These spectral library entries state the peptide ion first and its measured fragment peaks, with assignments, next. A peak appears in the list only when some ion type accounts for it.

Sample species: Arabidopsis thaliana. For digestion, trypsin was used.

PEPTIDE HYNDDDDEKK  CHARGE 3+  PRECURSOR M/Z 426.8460
[147.11:27.4] (y1)
[193.62:24.2] (y3-H2O++)
[203.07:4.9] (int. DD-CO)
[231.06:18.7] (int. DD)
[240.14:29.4] (int. EK-H2O)
[245.08:3.9] (int. DE)
[258.15:43.8] (int. EK)
[260.14:19.3] (y4++)
[273.13:48.6] (a2)
[275.21:29.4] (y2)
[301.13:51.9] (b2)
[317.65:28.5] (y5++)
[372.12:5.3] (b6-NH3++)
[375.17:10.8] (y6++)
[386.24:22.3] (y3-H2O)
[397.16:57.7] (b3-H2O)
[404.25:19.6] (y3)
[415.17:38.4] (b3)
[513.17:9.7] (b4-NH3)
[519.28:30.3] (y4)
[530.20:100.0] (b4)
[616.29:5.6] (y5-H2O)
[628.20:6.6] (b5-NH3)
[634.30:36.1] (y5)
[645.22:38.6] (b5)
[749.34:18.6] (y6)
[760.25:11.5] (b6)
[864.35:5.4] (y7)
[986.30:5.6] (b8-H2O)
Confidence in the match: almost certain

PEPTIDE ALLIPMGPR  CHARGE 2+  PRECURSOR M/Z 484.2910
[155.08:2.8] (int. GP)
[157.13:19.9] (a2)
[175.12:7.1] (y1)
[183.15:3.0] (int. IP-CO)
[185.13:30.9] (b2)
[199.18:8.3] (int. LL-CO)
[211.14:3.4] (int. IP)
[227.17:4.1] (int. LL)
[255.14:1.1] (y2-NH3)
[279.15:12.8] (y5++)
[298.21:26.0] (b3)
[312.16:4.3] (y3-NH3)
[329.19:3.0] (y3)
[460.23:3.9] (y4)
[540.26:5.0] (y5-NH3)
[557.28:100.0] (y5)
[670.37:22.4] (y6)
[783.45:31.3] (y7)
Confidence in the match: almost certain

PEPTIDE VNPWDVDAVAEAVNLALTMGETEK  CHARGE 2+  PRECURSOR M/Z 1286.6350
[214.12:6.3] (b2)
[256.14:5.3] (int. PW-CO)
[284.14:6.6] (int. PW)
[311.17:2.4] (b3)
[377.20:4.9] (y3)
[399.16:31.8] (int. PWD)
[469.25:4.7] (a4)
[497.25:2.2] (b4)
[498.23:12.9] (int. PWDV)
[513.21:6.1] (int. NPWD)
[563.26:14.2] (y5)
[595.25:7.8] (b5-NH3)
[612.27:8.3] (b5)
[613.26:22.5] (int. PWDVD)
[684.29:10.6] (int. PWDVDA)
[694.31:17.7] (y6)
[711.34:10.9] (b6)
[795.35:25.4] (y7)
[826.37:3.7] (b7)
[880.38:5.6] (b8-NH3)
[897.41:18.9] (b8)
[908.44:17.4] (y8)
[979.47:27.1] (y9)
[996.47:16.1] (b9)
[1067.51:6.3] (b10)
[1092.55:8.2] (y10)
[1171.06:6.2] (y22-H2O++)
[1180.07:31.9] (y22++)
[1189.57:2.5] (y11-NH3)
[1196.55:4.1] (b11)
[1206.60:33.0] (y11)
[1267.59:7.3] (b12)
[1277.61:2.3] (prec-H2O++)
[1305.66:24.0] (y12)
[1366.65:3.0] (b13)
[1376.70:31.1] (y13)
[1487.73:2.4] (y14-H2O)
[1505.74:36.7] (y14)
[1558.76:5.7] (y15-H2O)
[1576.78:100.0] (y15)
[1593.78:4.2] (b15)
[1675.85:31.9] (y16)
[1746.88:21.3] (y17)
[1861.91:41.6] (y18)
[2076.00:20.8] (y20)
Confidence in the match: almost certain